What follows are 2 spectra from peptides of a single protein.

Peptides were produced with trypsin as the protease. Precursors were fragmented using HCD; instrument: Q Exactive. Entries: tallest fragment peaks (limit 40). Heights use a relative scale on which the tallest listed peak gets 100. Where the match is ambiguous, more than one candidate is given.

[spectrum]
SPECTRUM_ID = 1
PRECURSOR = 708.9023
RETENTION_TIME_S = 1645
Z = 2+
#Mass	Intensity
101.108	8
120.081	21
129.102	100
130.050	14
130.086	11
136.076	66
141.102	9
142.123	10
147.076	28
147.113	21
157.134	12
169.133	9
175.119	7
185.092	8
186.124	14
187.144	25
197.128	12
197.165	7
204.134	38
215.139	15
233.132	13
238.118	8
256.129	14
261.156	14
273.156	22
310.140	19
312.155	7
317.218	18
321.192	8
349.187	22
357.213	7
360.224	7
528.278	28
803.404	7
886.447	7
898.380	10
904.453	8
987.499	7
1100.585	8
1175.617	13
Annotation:
| m/z | ion |
|---|---|
| 147.113 | y1 +K |
| 204.134 | y2 +G |
| 317.218 | y3 +I |
| 1175.617 | y11 |
| 357.213 | b3 +KID |
| 886.447 | b8 |
| 987.499 | b9 +T |
| 1100.585 | b10 +I |
| 129.102 | y1-H2O |
| 130.086 | y1-NH3 |
| 186.124 | y2-H2O |
| 101.108 | a1 |
ID: KIDTEGEITIIGK
Confidence: high
Lower-ranked matches: none close

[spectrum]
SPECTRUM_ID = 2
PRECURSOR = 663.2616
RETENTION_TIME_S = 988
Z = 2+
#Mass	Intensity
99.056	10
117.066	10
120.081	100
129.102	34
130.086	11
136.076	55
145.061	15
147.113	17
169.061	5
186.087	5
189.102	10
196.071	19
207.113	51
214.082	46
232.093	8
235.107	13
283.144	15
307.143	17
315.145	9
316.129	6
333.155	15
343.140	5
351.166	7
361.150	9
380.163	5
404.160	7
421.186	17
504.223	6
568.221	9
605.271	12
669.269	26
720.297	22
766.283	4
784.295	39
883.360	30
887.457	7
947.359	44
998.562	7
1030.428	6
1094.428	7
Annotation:
| m/z | ion |
|---|---|
| 147.113 | y1 +K |
| 307.143 | y2 +C[Carbamidomethyl] |
| 421.186 | y3 +N |
| 568.221 | y4 +M[Oxidation] |
| 669.269 | y5 +T |
| 784.295 | y6 +D |
| 947.359 | y7 +Y |
| 1094.428 | y8 +F |
| 145.061 | b2 +GS |
| 232.093 | b3 +S |
| 129.102 | y1-H2O |
| 130.086 | y1-NH3 |
| 404.160 | y3-NH3 |
| 504.223 | y4-CH4SO |
| 605.271 | y5-CH4SO |
| 720.297 | y6-CH4SO |
| 766.283 | y6-H2O |
| 883.360 | y7-CH4SO |
| 1030.428 | y8-CH4SO |
| 214.082 | b3-H2O |
| 361.150 | b4-H2O |
| 117.066 | a2 |
| 207.113 | internal SF-CO |
| 235.107 | internal SF |
| 120.081 | imm(F) |
| 136.076 | imm(Y) |
ID: GSSFYDTM[Oxidation]NC[Carbamidomethyl]K
Confidence: high
Lower-ranked matches: none close

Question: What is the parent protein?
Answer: FAD-dependent pyridine nucleotide-disulfide oxidoreductase (Cthe_0200, A3DBW2, Acetivibrio thermocellus).

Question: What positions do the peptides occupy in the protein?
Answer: KIDTEGEITIIGK (21-33), GSSFYDTMNCK (61-71).

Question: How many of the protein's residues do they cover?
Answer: 24 of the 411 residues, or 6%.